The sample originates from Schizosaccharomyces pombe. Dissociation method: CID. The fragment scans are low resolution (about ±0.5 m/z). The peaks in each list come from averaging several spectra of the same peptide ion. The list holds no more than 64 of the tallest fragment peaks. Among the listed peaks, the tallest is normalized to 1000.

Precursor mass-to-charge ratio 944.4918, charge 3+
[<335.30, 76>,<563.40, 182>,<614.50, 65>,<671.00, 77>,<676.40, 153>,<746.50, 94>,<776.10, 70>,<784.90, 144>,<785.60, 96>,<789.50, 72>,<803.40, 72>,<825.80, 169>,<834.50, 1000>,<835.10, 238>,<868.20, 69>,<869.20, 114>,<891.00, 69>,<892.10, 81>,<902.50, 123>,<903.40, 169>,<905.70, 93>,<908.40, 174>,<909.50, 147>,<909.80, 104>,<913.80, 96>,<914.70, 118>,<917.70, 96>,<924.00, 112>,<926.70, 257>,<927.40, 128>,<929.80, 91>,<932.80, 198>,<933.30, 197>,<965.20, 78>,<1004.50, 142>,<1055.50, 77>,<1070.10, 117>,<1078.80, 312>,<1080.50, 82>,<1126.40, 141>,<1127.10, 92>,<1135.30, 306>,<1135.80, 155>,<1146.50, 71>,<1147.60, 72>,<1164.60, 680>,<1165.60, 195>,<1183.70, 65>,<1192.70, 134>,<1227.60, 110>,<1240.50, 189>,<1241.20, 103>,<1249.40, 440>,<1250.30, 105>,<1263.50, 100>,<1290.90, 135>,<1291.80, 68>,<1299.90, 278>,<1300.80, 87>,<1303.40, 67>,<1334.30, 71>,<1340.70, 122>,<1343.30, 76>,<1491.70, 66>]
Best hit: ILVVTSHSQDFLNNVC(+57.02)TNIIDLTSK, 0.99
Mods: carbamidomethylation on C16
Calculated mass: 2830.4535 Da
Matched intensity: 62%
Organism: Schizosaccharomyces pombe
Order not shown by the fragments: V3-D10
Peaks accounted for:
- 335.30: y3
- 563.40: y5
- 676.40: y6
- 789.50: y7
- 903.40: y8
- 1004.50: y9
- 1164.60: y10
- 1263.50: y11
- 1491.70: y13
- 746.50: y13²⁺
- 1303.40: y23²⁺
- 869.20: y23³⁺
- 1080.50: b10
- 1227.60: b11
- 614.50: b11²⁺
- 1340.70: b12
- 671.00: b12²⁺
- 784.90: b14²⁺
- 834.50: b15²⁺
- 914.70: b16²⁺
- 965.20: b17²⁺
- 1078.80: b19²⁺
- 1135.30: b20²⁺
- 1192.70: b21²⁺
- 1249.40: b22²⁺
- 1299.90: b23²⁺
- 1343.30: b24²⁺
- 1146.50: y10-H2O
- 1147.60: y10-NH3
- 776.10: b14-H2O²⁺
- 905.70: b16-H2O²⁺
- 1183.70: b21-H2O²⁺
- 1290.90: b23-H2O²⁺
- 1334.30: b24-H2O²⁺
- 1165.60: y10 13C